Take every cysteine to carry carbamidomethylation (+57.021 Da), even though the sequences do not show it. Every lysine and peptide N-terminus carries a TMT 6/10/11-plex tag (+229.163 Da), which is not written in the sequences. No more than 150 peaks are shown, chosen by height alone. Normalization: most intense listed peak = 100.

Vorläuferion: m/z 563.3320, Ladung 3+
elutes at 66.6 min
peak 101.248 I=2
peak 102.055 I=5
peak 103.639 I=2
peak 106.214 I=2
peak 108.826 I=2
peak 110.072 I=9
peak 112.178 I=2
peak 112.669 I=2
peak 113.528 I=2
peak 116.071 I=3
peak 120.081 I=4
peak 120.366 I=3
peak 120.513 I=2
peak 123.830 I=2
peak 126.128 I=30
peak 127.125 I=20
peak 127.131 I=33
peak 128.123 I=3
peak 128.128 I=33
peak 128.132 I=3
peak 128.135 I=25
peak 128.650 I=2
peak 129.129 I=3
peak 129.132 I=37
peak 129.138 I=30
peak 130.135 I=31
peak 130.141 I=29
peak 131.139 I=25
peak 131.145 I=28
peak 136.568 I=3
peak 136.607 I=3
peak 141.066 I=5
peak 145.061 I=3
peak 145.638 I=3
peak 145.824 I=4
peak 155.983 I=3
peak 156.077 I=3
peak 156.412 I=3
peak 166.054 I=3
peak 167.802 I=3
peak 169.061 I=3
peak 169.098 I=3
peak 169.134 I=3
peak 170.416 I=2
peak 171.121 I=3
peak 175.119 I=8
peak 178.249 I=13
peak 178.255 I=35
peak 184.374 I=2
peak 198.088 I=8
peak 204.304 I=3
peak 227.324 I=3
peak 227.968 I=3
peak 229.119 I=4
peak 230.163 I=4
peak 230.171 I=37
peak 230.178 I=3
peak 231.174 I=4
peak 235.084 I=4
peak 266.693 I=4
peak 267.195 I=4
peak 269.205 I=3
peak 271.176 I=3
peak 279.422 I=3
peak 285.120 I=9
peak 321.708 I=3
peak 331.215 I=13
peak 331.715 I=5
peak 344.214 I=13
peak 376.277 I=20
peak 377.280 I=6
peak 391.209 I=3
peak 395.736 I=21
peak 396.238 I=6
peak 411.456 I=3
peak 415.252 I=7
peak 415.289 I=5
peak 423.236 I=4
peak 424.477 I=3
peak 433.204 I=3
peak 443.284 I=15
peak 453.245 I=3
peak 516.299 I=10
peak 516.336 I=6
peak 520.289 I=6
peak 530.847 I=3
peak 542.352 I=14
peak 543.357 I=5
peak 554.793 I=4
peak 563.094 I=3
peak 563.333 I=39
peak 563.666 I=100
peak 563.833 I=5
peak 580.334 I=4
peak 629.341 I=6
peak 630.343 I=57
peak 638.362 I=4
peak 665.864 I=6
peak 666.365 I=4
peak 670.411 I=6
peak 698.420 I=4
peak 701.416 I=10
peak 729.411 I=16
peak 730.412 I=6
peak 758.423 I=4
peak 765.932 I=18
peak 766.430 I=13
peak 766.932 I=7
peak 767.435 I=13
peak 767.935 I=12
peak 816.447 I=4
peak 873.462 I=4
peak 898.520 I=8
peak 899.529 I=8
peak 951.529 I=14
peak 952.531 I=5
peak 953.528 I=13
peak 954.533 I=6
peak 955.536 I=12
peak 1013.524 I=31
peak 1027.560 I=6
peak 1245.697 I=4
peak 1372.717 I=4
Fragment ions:
102.055 → E immonium
126.128 → tag reporter
127.125 → tag reporter
127.131 → tag reporter
128.123 → tag reporter
128.128 → tag reporter
128.132 → tag reporter
128.135 → tag reporter
129.129 → tag reporter
129.132 → tag reporter
129.138 → tag reporter
130.135 → tag reporter
130.141 → tag reporter
131.139 → tag reporter
131.145 → tag reporter
230.171 → cleaved tag
231.174 → cleaved tag iso1
266.693 → y(2)++
331.215 → y(3)++
331.715 → y(3)++ iso1
344.214 → b(1)+
376.277 → y(1)+
377.280 → y(1)+ iso1
395.736 → y(4)++
396.238 → y(4)++ iso1
415.289 → a(2)+
443.284 → b(2)+
453.245 → y(5)++
542.352 → b(3)+
543.357 → b(3)+ iso1
563.333 → precursor+++
670.411 → b(4)+
898.520 → b(6)+
899.529 → b(6)+ iso1
1027.560 → b(7)+
1245.697 → y(8)+
Best match: NVVQLDEERK (prob. 0.99)
Formula: C67[13C]8H128N18[15N]2O23; Monoisotopic mass: 1686.9670 Da; Precursor error: +4.2 ppm; Bonds covered: 9 of 9; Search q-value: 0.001; Protein match: Band 7 protein (Dhaf_0786, B8FWW4); Location: 244-253; Termini: one end was not made by the enzyme; Order not shown by the fragments: none

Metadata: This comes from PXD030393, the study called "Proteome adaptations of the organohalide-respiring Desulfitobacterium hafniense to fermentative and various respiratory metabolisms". Sample: Desulfitobacterium hafniense DCB-2. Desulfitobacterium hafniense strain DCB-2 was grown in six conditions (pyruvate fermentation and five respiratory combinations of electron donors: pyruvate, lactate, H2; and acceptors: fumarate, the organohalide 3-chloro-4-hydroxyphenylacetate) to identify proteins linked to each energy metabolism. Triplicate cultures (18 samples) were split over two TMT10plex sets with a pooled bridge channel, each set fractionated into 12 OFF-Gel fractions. Experimental condition: strain: DCB-2; material: cells; extract: OFF-Gel peptide fraction; fraction: 03. Digestion of the proteins employed trypsin. Instrument: Orbitrap Fusion Lumos (fragmentation by HCD).